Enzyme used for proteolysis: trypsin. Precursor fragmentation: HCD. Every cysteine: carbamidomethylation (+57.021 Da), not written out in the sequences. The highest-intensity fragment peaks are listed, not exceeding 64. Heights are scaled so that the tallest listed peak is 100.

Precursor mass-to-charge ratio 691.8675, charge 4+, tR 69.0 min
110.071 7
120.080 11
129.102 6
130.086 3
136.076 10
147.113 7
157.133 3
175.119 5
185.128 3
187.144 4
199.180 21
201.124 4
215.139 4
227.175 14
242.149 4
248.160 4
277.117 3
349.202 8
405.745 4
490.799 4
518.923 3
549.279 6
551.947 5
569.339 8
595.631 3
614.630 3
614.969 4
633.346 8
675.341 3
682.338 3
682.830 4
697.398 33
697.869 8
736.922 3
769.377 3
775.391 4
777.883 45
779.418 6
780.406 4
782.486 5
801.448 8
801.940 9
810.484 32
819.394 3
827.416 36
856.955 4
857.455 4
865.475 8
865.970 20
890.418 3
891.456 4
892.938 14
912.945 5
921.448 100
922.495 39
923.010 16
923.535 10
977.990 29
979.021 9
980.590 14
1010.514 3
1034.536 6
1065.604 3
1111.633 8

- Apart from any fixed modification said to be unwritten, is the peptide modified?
  Modifications to report: none.

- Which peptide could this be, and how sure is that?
  ERVLAQLLGMVCEVRPQVHPNYR (almost certain, 99%)

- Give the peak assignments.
  921.448 [y15²⁺] | 777.883 [y12²⁺] | 827.416 [y13²⁺] | 697.398 [b6] | 810.484 [b7] | 977.990 [y16²⁺] | 199.180 [internal-LL-CO] | 892.938 [y14²⁺] | 980.590 [b9] | 227.175 [internal-LL] | 136.076 [immonium Y] | 349.202 [b6²⁺] | 697.869 [y11²⁺] | 633.346 [y10²⁺] | 1111.633 [b10] | 569.339 [b5] | 110.071 [immonium H] | 1034.536 [y17²⁺] | 549.279 [y4] | 782.486 [a7] | 551.947 [y13³⁺] | 175.119 [y1] | 405.745 [b7²⁺] | 614.969 [y15³⁺ M+1] | 490.799 [b9²⁺] | 242.149 [internal-QL] | 1010.514 [y8] | 185.128 [internal-LA] | 157.133 [internal-LA-CO] | 614.630 [y15³⁺] | 595.631 [y14³⁺] | 518.923 [y12³⁺] | 769.377 [y12-NH3²⁺]